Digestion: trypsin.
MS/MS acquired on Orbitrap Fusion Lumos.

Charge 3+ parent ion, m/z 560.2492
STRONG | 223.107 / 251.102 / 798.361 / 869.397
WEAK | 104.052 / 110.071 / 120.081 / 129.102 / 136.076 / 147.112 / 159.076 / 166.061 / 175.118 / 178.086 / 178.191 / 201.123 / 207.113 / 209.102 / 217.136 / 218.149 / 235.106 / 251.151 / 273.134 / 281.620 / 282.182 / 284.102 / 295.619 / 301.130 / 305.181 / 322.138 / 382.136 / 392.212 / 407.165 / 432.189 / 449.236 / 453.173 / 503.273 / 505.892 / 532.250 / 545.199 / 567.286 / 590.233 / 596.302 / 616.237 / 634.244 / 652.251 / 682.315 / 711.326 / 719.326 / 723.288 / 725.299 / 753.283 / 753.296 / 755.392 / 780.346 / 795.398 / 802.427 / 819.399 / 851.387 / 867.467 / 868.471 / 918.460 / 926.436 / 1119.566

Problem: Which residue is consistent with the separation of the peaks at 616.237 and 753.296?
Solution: The separation is 137.059, consistent with histidine (H) at residue mass 137.059.

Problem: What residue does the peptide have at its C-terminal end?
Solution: Arginine, symbol R.

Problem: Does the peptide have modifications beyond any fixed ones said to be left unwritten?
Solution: Modifications to report: none.

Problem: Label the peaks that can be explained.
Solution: M immonium 104.05, H immonium 110.07, Y immonium 136.08, y1 175.12, a2 273.13, b2 301.13, y12+++ 505.89, y8++ 532.25, b4 545.20, y4 567.29, b5 616.24, y5 682.32, a6 725.30, b6 753.30, y6 795.40, y7 926.44

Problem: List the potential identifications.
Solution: YHEDAHMLDTQYR, very high